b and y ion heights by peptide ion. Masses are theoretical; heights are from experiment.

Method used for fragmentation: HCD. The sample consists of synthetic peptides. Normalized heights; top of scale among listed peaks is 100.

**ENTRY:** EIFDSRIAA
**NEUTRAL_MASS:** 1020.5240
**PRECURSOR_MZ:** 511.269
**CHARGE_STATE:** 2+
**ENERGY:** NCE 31
mass;Abund;ion
161.092;8.0;y2
243.134;10.0;b2
390.202;3.0;b3
430.277;4.0;y4
517.309;66.0;y5
632.336;64.0;y6
748.362;3.0;b6
779.405;100.0;y7
892.489;3.0;y8
$$$$

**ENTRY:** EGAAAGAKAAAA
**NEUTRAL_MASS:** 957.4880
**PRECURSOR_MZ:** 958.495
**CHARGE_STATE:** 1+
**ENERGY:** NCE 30
mass;Abund;ion
258.108;13.0;b3
329.146;16.0;b4
431.261;41.0;y5
457.204;24.0;b6
528.241;49.0;b7
559.320;14.0;y7
630.357;16.0;y8
656.336;19.0;b8
727.373;100.0;b9
798.410;82.0;b10
869.448;64.0;b11
$$$$

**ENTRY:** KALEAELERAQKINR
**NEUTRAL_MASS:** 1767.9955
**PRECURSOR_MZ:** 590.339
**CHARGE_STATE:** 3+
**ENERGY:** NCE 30
mass;Abund;ion
175.119;6.5;y1
200.139;6.5;b2
313.223;6.5;b3
443.272;6.5;y7++
564.336;9.7;y9++
628.857;9.7;y10++
664.376;35.5;y11++
728.897;41.9;y12++
785.439;87.1;y13++
820.958;100.0;y14++
$$$$

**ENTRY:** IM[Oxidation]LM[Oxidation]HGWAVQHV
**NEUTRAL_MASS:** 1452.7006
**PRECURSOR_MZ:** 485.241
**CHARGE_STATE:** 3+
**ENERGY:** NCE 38
mass;Abund;ion
118.086;5.0;y1
255.145;100.0;y2
261.127;20.0;b2
329.656;3.0;b5++
370.198;2.0;y6++
374.211;5.0;b3
383.204;13.0;y3
451.207;3.0;b7++
467.238;17.0;y8++
482.272;11.0;y4
486.725;2.0;b8++
540.756;2.0;y9++
553.309;20.0;y5
597.298;3.0;y10++
739.389;4.0;y6
796.410;18.0;y7
933.469;9.0;y8
972.443;3.0;b8
1071.511;2.0;b9
1080.504;2.0;y9
$$$$

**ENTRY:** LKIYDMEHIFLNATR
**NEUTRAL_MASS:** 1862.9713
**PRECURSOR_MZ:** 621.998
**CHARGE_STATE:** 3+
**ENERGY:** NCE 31
mass;Abund;ion
175.119;7.0;y1
242.186;30.0;b2
276.167;2.0;y2
347.204;2.0;y3
355.270;14.0;b3
461.247;17.0;y4
486.275;20.0;y8++
515.755;19.0;b8++
550.796;3.0;y9++
572.297;6.0;b9++
574.331;29.0;y5
616.316;18.0;y10++
633.361;2.0;b5
673.830;24.0;y11++
721.399;83.0;y6
755.361;68.0;y12++
811.903;100.0;y13++
834.483;42.0;y7
875.951;10.0;y14++
893.444;6.0;b7
971.542;26.0;y8
1030.503;10.0;b8
1100.585;10.0;y9
1231.625;2.0;y10
1346.652;6.0;y11
$$$$

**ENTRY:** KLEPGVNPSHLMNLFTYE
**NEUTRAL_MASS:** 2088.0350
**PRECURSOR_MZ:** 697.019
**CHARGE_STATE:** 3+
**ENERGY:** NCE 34
mass;Abund;ion
148.060;77.1;y1
242.186;10.4;b2
311.124;100.0;y2
371.229;45.8;b3
412.171;8.3;y3
525.303;4.2;b5
530.283;22.9;b10++
586.825;29.2;b11++
624.372;12.5;b6
652.345;18.8;b12++
709.366;87.5;b13++
738.414;12.5;b7
765.909;79.2;b14++
839.443;18.8;b15++
889.967;6.2;b16++
922.499;8.3;b9
924.435;6.2;y16++
1059.558;6.2;b10
1172.642;4.2;b11
$$$$

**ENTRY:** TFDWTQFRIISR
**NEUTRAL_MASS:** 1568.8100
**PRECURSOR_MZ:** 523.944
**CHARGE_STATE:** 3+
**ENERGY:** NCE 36
mass;Abund;ion
175.119;10.0;y1
249.123;7.0;b2
262.151;4.0;y2
364.150;4.0;b3
375.235;3.0;y3
396.248;2.0;y6++
460.277;4.0;y7++
488.319;5.0;y4
510.801;18.0;y8++
603.841;75.0;y9++
661.354;100.0;y10++
734.888;14.0;y11++
$$$$